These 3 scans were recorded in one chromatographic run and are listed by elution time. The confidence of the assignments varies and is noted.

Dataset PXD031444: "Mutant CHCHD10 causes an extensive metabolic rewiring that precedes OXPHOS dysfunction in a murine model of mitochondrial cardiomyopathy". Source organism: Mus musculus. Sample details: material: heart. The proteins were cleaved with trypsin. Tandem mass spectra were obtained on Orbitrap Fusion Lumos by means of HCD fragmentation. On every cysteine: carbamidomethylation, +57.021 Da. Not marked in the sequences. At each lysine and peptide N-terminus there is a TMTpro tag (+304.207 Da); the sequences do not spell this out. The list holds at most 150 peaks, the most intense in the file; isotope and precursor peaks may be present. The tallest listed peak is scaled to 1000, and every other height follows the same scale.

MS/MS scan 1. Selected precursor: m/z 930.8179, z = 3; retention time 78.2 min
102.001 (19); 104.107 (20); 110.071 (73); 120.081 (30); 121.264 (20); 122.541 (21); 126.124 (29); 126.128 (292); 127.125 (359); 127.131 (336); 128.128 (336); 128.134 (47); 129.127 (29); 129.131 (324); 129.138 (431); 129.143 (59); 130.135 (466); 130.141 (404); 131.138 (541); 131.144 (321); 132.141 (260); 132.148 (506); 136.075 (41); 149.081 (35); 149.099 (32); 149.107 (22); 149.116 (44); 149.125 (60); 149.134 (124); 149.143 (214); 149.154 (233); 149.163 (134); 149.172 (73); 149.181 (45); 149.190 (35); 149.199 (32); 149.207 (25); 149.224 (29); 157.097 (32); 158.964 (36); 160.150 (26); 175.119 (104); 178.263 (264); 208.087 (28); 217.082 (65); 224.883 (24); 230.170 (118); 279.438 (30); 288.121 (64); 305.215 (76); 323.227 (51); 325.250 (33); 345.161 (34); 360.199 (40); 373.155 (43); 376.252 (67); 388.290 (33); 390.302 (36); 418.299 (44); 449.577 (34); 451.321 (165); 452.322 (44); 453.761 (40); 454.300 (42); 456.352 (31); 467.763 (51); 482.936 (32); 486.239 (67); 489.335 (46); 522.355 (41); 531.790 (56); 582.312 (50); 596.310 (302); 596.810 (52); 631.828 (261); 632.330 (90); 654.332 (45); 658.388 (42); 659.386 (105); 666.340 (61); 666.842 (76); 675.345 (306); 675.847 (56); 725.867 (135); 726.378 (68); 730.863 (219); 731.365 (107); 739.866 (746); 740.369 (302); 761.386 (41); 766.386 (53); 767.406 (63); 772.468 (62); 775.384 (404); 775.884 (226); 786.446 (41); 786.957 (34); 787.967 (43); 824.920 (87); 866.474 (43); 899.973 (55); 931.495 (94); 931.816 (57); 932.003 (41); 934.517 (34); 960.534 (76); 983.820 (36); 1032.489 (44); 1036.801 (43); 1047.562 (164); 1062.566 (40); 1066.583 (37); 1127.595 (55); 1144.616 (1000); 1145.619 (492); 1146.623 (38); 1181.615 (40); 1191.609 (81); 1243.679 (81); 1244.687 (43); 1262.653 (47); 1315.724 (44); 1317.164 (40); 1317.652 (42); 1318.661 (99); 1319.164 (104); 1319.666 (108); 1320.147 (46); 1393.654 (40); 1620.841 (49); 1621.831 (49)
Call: no confident match
Several fragments fit a peptide of similar m/z: ARAEAMQEASEAVPSGMLSVLGQR (3+), giving y1 = 175.119, y3 = 360.199, y6 = 659.386, y7 = 772.468, y9 = 960.534, y10 = 1047.562, b7 = 1062.566, y11 = 1144.616, b8 = 1191.609, y12 = 1243.679, b9 = 1262.653

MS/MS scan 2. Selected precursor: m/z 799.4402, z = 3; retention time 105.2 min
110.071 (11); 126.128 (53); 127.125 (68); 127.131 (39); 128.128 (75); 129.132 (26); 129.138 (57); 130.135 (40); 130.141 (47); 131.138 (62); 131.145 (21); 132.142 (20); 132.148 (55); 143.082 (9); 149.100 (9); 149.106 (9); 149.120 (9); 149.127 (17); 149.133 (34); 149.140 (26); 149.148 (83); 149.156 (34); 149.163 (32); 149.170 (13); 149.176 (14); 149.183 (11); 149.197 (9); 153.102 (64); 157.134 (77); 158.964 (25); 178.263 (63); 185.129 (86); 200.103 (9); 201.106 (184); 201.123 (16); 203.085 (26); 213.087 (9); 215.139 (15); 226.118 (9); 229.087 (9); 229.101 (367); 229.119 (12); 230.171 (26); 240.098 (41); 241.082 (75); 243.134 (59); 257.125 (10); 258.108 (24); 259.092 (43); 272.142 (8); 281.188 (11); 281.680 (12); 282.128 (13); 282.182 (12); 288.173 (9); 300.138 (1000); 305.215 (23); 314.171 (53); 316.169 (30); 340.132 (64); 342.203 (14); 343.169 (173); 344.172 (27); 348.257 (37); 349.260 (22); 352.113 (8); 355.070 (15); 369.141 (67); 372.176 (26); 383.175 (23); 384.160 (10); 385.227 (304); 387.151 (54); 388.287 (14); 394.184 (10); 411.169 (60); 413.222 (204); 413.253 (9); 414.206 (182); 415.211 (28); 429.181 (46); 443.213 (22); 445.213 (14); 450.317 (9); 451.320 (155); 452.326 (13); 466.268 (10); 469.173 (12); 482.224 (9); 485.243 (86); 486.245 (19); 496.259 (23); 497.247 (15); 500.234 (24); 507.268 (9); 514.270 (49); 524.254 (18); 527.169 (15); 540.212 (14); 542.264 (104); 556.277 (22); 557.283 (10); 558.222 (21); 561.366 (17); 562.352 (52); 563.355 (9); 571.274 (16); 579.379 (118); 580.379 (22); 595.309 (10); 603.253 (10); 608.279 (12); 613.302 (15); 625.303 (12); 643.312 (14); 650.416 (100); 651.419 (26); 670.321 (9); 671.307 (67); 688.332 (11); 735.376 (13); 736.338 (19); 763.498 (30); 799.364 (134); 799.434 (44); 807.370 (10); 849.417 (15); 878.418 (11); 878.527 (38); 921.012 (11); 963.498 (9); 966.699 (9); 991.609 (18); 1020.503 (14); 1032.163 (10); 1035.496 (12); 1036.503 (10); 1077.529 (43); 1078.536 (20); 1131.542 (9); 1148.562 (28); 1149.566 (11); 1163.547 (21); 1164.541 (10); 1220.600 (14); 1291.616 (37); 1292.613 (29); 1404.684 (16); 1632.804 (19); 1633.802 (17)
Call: none found

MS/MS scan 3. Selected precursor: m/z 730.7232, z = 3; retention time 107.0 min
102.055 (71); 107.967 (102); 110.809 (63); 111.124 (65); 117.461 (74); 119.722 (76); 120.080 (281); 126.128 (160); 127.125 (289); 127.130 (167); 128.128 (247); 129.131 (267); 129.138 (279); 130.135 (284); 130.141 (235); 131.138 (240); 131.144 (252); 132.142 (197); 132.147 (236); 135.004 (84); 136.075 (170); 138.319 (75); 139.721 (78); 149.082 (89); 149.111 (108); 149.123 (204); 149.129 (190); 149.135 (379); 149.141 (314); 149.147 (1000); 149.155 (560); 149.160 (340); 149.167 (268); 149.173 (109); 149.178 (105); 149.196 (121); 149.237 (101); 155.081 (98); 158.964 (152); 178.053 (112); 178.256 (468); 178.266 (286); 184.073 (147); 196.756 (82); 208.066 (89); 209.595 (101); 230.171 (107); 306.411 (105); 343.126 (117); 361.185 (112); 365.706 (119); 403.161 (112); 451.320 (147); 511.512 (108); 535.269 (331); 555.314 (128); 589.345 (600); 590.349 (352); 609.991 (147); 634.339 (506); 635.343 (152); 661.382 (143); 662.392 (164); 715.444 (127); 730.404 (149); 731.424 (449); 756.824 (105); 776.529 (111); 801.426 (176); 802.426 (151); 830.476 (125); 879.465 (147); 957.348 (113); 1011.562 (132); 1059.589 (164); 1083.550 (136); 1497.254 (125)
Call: DDVPFFGPPLPDPAVFR
P(correct): 0.70
Marked peaks: y5 = 589.345, b3 = 634.339, y5 isotope = 590.349, b2 = 535.269, reporter ion = 127.125, reporter ion = 130.135, Imm-F = 120.080, reporter ion = 129.138, reporter ion = 129.131, reporter ion = 131.144, reporter ion = 128.128, reporter ion = 131.138, reporter ion = 132.147, reporter ion = 130.141, reporter ion = 132.142, y7 = 801.426, reporter ion = 127.130, reporter ion = 126.128, b3 isotope = 635.343, y7 isotope = 802.426, y9 = 1011.562